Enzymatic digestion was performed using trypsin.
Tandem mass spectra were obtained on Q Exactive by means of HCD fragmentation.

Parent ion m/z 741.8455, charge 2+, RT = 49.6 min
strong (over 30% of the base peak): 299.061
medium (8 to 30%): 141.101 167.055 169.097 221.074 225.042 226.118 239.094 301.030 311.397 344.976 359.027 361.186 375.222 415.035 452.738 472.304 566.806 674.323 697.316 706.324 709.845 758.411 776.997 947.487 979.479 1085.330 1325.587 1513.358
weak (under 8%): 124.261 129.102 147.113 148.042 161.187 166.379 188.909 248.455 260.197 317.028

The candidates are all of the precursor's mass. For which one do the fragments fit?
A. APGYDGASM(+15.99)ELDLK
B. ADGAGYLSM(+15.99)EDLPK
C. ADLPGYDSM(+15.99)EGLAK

A, sequence APGYDGASM(+15.99)ELDLK.

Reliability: almost certain
Ions assigned:
- 129.102: y1-H2O
- 141.101: a2
- 147.113: y1
- 169.097: b2
- 226.118: b3
- 260.197: y2
- 375.222: y3
- 674.323: y13-CH4SO^2
- 697.316: y13-H2O^2
- 706.324: y13^2
- 709.845: parent-CH4SO^2
- 979.479: y9